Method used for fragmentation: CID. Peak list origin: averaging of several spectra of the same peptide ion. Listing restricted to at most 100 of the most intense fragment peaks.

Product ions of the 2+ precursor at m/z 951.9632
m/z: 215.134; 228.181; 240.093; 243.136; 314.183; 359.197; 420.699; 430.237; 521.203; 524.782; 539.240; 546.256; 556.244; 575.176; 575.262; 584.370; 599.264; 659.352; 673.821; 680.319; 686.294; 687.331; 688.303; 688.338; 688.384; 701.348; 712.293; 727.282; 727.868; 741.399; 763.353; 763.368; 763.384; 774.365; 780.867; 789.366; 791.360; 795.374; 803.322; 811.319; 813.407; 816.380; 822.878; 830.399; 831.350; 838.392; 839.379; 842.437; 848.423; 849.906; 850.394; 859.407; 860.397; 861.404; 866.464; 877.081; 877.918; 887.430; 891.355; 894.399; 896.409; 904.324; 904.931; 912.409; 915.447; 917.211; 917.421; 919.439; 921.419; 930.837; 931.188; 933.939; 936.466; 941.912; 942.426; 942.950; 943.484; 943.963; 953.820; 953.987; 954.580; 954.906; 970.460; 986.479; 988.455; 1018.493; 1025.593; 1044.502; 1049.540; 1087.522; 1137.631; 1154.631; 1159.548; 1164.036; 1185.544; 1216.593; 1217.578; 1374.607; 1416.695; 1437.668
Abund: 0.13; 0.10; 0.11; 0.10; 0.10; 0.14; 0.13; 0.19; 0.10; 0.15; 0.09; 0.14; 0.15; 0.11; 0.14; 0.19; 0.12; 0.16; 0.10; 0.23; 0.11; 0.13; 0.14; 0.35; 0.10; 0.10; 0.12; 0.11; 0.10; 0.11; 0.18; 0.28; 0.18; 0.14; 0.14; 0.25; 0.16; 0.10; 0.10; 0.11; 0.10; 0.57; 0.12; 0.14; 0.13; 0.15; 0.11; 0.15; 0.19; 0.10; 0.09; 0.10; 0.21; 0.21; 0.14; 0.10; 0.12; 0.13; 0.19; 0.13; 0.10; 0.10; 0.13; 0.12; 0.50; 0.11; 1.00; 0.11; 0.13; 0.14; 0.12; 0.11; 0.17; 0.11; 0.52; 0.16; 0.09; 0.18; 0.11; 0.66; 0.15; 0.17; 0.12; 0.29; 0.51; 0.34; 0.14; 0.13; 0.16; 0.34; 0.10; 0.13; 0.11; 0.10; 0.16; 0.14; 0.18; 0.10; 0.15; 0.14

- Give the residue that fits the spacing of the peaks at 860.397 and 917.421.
  The gap equals 57.024 and corresponds to glycine (G), which has a residue mass of 57.021.

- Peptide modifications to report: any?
  No, none to report.

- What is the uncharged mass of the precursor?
  In daltons, 1901.912, from (m/z − 1.00728) × 2.

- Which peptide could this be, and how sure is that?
  WGVGSSLEVAGATEEAPSR - confident, 99%

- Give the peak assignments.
  y3 = 359.20 | y4 = 430.24 | b6-H2O = 556.24 | a7 = 659.35 | b7 = 687.33 | y6 = 688.30 | y16 2+ = 780.87 | y7 = 789.37 | b8 = 816.38 | y17 2+ = 830.40 | y18-H2O 2+ = 849.91 | y18-NH3 2+ = 850.39 | y8 = 860.40 | y8 iso1 = 861.40 | b9 = 915.45 | y9 = 917.42 | p-H2O 2+ = 942.95 | y10-H2O = 970.46 | b10 = 986.48 | y10 = 988.46 | y11 = 1087.52 | y14 = 1416.70

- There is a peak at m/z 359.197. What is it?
  The signal at m/z 359.197 is annotated y3: the last 3 residues (PSR), charge 1+.

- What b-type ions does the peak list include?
  b7, b8, b9 and b10.